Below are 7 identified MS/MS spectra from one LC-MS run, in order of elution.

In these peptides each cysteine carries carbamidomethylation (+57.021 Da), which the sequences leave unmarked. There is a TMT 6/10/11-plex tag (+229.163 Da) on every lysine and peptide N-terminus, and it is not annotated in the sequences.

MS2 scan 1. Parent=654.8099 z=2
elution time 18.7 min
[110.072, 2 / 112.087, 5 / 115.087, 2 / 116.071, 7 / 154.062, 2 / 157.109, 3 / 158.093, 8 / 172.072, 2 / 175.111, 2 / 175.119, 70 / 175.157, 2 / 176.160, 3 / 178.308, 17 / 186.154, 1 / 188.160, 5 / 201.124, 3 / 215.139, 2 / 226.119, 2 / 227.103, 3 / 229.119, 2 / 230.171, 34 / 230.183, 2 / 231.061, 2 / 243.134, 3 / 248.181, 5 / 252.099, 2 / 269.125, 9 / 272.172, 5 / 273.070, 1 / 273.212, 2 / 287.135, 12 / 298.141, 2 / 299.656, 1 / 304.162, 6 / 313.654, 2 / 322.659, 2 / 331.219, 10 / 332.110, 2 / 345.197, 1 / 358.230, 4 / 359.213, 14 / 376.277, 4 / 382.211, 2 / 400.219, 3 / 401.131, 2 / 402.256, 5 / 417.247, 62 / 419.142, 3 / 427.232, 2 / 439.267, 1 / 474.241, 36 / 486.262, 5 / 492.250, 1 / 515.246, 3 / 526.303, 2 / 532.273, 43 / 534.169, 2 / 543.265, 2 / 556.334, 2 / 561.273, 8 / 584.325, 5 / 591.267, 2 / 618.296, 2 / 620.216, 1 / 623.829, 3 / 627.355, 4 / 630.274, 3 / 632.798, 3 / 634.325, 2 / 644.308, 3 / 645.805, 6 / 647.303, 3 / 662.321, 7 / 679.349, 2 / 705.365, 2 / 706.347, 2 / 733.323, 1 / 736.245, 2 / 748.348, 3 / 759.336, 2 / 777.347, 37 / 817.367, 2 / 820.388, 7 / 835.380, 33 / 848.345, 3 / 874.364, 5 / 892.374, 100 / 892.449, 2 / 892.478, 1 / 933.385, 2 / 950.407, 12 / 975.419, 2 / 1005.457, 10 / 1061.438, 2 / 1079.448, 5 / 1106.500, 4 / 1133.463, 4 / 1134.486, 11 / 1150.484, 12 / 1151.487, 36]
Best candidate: EDSTDDIER
Chance of being right: 0.99
Runners-up: none found
Chemical formula: C49[13C]4H86N13[15N]O24
Monoisotopic mass: 1307.6044 Da
Order not fixed by the main ion series: none
Fragment annotation: 175.119 -> y(1); 304.162 -> y(2); 417.247 -> y(3); 532.273 -> y(4); 647.303 -> y(5); 748.348 -> y(6); 835.380 -> y(7); 950.407 -> y(8); 359.213 -> b(1); 474.241 -> b(2); 561.273 -> b(3); 662.321 -> b(4); 777.347 -> b(5); 892.374 -> b(6); 1005.457 -> b(7); 157.109 -> y(1)-H2O; 158.093 -> y(1)-NH3; 287.135 -> y(2)-NH3; 400.219 -> y(3)-NH3; 515.246 -> y(4)-NH3; 630.274 -> y(5)-NH3; 817.367 -> y(7)-H2O; 933.385 -> y(8)-NH3; 543.265 -> b(3)-H2O; 644.308 -> b(4)-H2O; 759.336 -> b(5)-H2O; 874.364 -> b(6)-H2O; 331.219 -> a(1); 634.325 -> a(4); 645.805 -> prec-H2O++; 201.124 -> internal DI-CO; 215.139 -> internal IE-CO; 229.119 -> internal DI; 231.061 -> internal DD; 243.134 -> internal IE; 332.110 -> internal TDD; 419.142 -> internal DSTD; 112.087 -> imm. R-NH3; 230.171 -> cleaved tag

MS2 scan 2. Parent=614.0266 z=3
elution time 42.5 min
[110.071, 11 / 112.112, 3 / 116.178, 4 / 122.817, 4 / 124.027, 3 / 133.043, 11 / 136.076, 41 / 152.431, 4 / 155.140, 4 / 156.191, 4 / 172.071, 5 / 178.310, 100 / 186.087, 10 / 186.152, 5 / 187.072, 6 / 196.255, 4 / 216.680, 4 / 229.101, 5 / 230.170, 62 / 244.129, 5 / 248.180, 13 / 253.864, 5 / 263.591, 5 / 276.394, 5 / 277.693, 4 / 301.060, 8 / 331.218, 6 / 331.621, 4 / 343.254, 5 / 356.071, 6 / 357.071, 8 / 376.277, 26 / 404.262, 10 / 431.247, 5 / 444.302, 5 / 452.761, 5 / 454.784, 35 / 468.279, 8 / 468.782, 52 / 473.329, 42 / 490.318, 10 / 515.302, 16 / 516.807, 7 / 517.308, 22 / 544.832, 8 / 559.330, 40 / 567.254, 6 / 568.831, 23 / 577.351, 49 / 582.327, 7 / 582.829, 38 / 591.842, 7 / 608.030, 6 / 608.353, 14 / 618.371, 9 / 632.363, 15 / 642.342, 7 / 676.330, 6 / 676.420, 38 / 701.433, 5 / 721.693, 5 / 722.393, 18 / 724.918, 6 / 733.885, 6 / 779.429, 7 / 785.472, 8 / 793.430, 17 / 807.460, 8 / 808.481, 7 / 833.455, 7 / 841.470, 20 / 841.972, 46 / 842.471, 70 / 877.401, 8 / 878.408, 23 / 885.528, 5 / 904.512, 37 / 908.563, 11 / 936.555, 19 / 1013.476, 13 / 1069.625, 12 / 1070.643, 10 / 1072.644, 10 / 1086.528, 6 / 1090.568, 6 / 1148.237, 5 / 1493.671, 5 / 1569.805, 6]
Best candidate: KYGEPMVSNK
Chance of being right: 0.99
Runners-up: none found
Chemical formula: C74[13C]12H141N16[15N]3O22S
Monoisotopic mass: 1839.0533 Da
Order not fixed by the main ion series: K1-Y2
Fragment annotation: 376.277 -> y(1); 490.318 -> y(2); 577.351 -> y(3); 676.420 -> y(4); 807.460 -> y(5); 904.512 -> y(6); 452.761 -> y(6)++; 1090.568 -> y(8); 404.262 -> b(3)++; 936.555 -> b(4); 468.782 -> b(4)++; 517.308 -> b(5)++; 582.829 -> b(6)++; 632.363 -> b(7)++; 908.563 -> a(4); 608.353 -> prec-NH3+++; 136.076 -> imm. Y; 230.170 -> cleaved tag

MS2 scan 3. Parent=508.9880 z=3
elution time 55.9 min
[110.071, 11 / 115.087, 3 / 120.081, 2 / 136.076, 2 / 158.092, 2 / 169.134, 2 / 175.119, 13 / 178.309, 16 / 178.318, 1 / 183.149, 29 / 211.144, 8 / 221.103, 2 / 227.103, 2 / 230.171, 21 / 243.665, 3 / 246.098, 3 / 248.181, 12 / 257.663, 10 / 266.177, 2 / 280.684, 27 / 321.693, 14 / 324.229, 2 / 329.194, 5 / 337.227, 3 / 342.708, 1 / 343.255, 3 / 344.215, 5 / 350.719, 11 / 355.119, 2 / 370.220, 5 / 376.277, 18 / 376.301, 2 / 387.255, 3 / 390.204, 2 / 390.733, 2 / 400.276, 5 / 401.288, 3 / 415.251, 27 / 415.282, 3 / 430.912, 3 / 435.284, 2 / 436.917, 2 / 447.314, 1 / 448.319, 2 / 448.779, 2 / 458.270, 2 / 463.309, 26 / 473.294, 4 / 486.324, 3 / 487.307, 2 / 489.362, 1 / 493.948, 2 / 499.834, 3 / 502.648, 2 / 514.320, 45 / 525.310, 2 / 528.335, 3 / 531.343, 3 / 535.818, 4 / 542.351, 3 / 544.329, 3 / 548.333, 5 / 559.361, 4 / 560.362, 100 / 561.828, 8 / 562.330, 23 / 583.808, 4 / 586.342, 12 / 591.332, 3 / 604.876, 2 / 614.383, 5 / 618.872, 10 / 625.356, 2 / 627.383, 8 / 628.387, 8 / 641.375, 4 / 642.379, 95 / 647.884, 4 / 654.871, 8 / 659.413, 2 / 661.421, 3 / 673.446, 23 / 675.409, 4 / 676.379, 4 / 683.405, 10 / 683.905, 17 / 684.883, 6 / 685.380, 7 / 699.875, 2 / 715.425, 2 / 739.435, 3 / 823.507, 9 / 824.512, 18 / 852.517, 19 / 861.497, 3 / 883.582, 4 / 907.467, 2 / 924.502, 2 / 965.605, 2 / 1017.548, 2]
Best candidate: NAVQPILPSK
Chance of being right: 0.99
Runners-up: none found
Chemical formula: C64[13C]8H123N15[15N]2O18
Monoisotopic mass: 1523.9441 Da
Order not fixed by the main ion series: none
Fragment annotation: 376.277 -> y(1); 463.309 -> y(2); 560.362 -> y(3); 280.684 -> y(3)++; 673.446 -> y(4); 337.227 -> y(4)++; 883.582 -> y(6); 344.215 -> b(1); 415.251 -> b(2); 514.320 -> b(3); 642.379 -> b(4); 739.435 -> b(5); 852.517 -> b(6); 965.605 -> b(7); 542.351 -> y(3)-H2O; 625.356 -> b(4)-NH3; 387.255 -> a(2); 486.324 -> a(3); 614.383 -> a(4); 183.149 -> internal PI-CO; 211.144 -> internal PI; 324.229 -> internal PIL; 230.171 -> cleaved tag
Likely co-fragmented peptide: GLSGRPVPEILR, charge 3, m/z 508.32; its peaks: 175.119 -> y(1); 400.276 -> b(2); 401.288 -> y(3); 487.307 -> b(3); 544.329 -> b(4); 627.383 -> y(5); 823.507 -> y(7)

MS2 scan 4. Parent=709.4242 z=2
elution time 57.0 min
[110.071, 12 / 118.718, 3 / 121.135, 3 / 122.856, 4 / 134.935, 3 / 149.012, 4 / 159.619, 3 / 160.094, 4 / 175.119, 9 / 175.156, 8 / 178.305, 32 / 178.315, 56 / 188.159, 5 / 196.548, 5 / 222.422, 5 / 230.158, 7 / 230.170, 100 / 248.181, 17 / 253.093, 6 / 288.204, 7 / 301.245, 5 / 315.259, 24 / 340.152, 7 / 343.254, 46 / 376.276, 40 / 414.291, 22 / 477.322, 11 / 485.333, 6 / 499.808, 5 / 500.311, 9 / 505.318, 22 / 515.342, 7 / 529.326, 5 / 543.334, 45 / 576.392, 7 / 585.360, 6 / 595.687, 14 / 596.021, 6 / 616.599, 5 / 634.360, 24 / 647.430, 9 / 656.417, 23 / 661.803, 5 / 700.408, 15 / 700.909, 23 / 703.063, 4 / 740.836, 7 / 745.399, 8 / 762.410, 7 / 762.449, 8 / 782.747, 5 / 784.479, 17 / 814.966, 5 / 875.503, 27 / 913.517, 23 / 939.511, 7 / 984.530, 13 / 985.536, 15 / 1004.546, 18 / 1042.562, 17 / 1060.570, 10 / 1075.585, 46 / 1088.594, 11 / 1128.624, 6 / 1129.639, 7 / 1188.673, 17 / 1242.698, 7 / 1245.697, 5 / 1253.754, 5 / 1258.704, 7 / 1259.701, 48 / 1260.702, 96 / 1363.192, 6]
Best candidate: LAELQEEK
Chance of being right: 0.90
Runners-up: none found
Chemical formula: C57[13C]8H110N12[15N]2O20
Monoisotopic mass: 1416.8230 Da
Order not fixed by the main ion series: none
Fragment annotation: 376.276 -> y(1); 505.318 -> y(2); 634.360 -> y(3); 875.503 -> y(5); 1004.546 -> y(6); 1075.585 -> y(7); 343.254 -> b(1); 414.291 -> b(2); 543.334 -> b(3); 656.417 -> b(4); 784.479 -> b(5); 913.517 -> b(6); 1042.562 -> b(7); 745.399 -> y(4)-NH3; 315.259 -> a(1); 515.342 -> a(3); 700.408 -> prec-H2O++; 700.909 -> prec-NH3++; 230.170 -> cleaved tag

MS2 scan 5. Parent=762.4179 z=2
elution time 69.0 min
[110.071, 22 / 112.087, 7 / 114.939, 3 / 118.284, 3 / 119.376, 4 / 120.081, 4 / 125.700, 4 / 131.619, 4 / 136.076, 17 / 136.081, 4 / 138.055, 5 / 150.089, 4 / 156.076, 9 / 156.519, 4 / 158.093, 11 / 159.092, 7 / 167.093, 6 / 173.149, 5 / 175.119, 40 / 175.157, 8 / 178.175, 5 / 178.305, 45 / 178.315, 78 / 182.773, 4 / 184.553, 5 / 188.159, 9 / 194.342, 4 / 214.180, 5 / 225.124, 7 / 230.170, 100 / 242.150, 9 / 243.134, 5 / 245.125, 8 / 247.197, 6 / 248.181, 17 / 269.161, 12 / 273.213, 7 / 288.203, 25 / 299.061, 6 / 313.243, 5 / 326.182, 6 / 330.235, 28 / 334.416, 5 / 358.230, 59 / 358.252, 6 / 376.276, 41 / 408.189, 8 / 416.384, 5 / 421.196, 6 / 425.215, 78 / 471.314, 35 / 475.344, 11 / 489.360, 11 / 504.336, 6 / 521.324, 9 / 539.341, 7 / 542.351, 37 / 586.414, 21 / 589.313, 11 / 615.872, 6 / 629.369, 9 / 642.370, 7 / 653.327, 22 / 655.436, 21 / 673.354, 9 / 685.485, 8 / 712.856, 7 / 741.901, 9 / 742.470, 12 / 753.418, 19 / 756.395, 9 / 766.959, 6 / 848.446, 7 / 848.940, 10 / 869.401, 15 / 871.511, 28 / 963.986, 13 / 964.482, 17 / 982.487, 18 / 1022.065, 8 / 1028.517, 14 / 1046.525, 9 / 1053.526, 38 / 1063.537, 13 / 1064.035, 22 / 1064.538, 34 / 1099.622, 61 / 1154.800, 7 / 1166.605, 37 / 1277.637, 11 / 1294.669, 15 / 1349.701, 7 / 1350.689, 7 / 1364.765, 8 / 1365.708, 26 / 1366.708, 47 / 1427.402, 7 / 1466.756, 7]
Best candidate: QLALSEIDYSR
Chance of being right: 0.99
Runners-up: none found
Chemical formula: C64[13C]4H111N16[15N]O22
Monoisotopic mass: 1522.8194 Da
Order not fixed by the main ion series: I7-D8, Y9-S10
Fragment annotation: 175.119 -> y(1); 425.215 -> y(3); 653.327 -> y(5); 869.401 -> y(7); 982.487 -> y(8); 1053.526 -> y(9); 1166.605 -> y(10); 358.230 -> b(1); 471.314 -> b(2); 542.351 -> b(3); 655.436 -> b(4); 742.470 -> b(5); 871.511 -> b(6); 1099.622 -> b(8); 158.093 -> y(1)-NH3; 245.125 -> y(2)-NH3; 408.189 -> y(3)-NH3; 964.482 -> y(8)-H2O; 330.235 -> a(1); 753.418 -> prec-H2O++; 112.087 -> imm. R-NH3; 136.076 -> imm. Y; 230.170 -> cleaved tag

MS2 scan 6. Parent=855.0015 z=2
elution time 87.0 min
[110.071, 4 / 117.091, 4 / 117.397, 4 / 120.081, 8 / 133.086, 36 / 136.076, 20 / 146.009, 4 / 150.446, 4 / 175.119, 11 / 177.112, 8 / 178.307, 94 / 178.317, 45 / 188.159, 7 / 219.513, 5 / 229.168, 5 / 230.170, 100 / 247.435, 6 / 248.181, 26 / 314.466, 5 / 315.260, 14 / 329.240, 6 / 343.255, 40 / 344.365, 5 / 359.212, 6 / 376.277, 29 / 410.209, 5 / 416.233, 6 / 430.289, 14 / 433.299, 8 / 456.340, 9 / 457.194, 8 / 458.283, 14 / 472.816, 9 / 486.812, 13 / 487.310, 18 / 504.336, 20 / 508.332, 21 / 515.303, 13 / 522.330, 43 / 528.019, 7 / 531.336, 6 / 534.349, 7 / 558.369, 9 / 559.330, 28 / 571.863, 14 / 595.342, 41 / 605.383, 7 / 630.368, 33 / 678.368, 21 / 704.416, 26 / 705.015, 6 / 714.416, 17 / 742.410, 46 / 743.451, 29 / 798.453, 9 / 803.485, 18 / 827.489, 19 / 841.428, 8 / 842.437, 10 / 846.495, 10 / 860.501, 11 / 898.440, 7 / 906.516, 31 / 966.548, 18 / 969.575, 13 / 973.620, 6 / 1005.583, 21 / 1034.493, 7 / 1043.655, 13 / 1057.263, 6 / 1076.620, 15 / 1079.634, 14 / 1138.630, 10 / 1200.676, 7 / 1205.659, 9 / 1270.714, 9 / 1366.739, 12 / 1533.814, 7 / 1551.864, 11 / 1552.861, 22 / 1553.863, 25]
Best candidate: LSEALYVAEQK
Chance of being right: 0.99
Runners-up: none found
Chemical formula: C72[13C]8H131N15[15N]2O23
Monoisotopic mass: 1707.9813 Da
Order not fixed by the main ion series: none
Fragment annotation: 376.277 -> y(1); 504.336 -> y(2); 704.416 -> y(4); 803.485 -> y(5); 966.548 -> y(6); 1079.634 -> y(7); 1366.739 -> y(10); 343.255 -> b(1); 430.289 -> b(2); 559.330 -> b(3); 630.368 -> b(4); 743.451 -> b(5); 906.516 -> b(6); 1005.583 -> b(7); 1076.620 -> b(8); 1205.659 -> b(9); 487.310 -> y(2)-NH3; 315.260 -> a(1); 531.336 -> a(3); 136.076 -> imm. Y; 230.170 -> cleaved tag

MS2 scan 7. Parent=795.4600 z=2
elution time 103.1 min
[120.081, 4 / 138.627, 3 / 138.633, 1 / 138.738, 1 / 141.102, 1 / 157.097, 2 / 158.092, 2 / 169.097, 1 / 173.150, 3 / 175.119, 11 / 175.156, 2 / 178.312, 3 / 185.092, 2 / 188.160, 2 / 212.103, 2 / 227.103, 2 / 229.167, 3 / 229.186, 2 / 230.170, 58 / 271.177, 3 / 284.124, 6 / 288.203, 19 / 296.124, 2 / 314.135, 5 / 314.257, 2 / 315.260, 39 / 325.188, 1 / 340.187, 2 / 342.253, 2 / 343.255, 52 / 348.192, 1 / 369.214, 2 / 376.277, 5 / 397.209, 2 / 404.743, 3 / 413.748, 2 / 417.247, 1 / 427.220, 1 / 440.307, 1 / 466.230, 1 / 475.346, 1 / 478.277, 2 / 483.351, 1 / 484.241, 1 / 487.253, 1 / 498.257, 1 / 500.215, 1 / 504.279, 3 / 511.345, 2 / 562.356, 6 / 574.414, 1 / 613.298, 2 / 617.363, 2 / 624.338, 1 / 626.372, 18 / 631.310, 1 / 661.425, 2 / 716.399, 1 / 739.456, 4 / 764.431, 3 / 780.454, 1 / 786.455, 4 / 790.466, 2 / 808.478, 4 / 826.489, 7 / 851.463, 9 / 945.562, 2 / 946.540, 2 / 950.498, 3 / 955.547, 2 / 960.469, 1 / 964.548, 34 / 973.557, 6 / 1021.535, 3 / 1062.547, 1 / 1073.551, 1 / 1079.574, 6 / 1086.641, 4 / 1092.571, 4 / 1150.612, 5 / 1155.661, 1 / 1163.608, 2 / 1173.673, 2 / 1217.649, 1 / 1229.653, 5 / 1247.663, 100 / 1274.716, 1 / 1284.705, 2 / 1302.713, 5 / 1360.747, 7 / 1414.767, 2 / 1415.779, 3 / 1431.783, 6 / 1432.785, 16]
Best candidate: LPADISFLSELR
Chance of being right: 0.99
Runners-up: none found
Chemical formula: C70[13C]4H121N16[15N]O21
Monoisotopic mass: 1588.9027 Da
Order not fixed by the main ion series: none
Fragment annotation: 175.119 -> y(1); 288.203 -> y(2); 417.247 -> y(3); 504.279 -> y(4); 617.363 -> y(5); 764.431 -> y(6); 851.463 -> y(7); 964.548 -> y(8); 1079.574 -> y(9); 1150.612 -> y(10); 1247.663 -> y(11); 624.338 -> y(11)++; 343.255 -> b(1); 440.307 -> b(2); 511.345 -> b(3); 626.372 -> b(4); 739.456 -> b(5); 826.489 -> b(6); 973.557 -> b(7); 1086.641 -> b(8); 1173.673 -> b(9); 1302.713 -> b(10); 158.092 -> y(1)-NH3; 271.177 -> y(2)-NH3; 487.253 -> y(4)-NH3; 946.540 -> y(8)-H2O; 1062.547 -> y(9)-NH3; 1229.653 -> y(11)-H2O; 808.478 -> b(6)-H2O; 955.547 -> b(7)-H2O; 1155.661 -> b(9)-H2O; 1284.705 -> b(10)-H2O; 315.260 -> a(1); 483.351 -> a(3); 945.562 -> a(7); 1274.716 -> a(10); 786.455 -> prec-H2O++; 141.102 -> internal PA-CO; 169.097 -> internal PA; 284.124 -> internal PAD; 348.192 -> internal ISF; 397.209 -> internal PADI; 484.241 -> internal PADIS; 631.310 -> internal PADISF; 120.081 -> imm. F; 230.170 -> cleaved tag

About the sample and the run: Biological source: Arabidopsis thaliana. The study asks how the phytochromobilin synthase gene HY2 takes part in the salt stress response of Arabidopsis. Seedlings of wild type (Col-4) and the hy2 mutant were treated with 200 mM NaCl or water (mock) for 5 h. Proteins were compared by TMT6-labelled quantitative proteomics with peptide pre-fractionation. Recorded for this sample: strain: Col-4; material: seedlings; genotype: wild type; medium: half-strength Murashige and Skoog, 1% sucrose, agar; fraction: 5. Protease for the digest: trypsin. Fragment spectra were generated by HCD and measured on Orbitrap Fusion Lumos.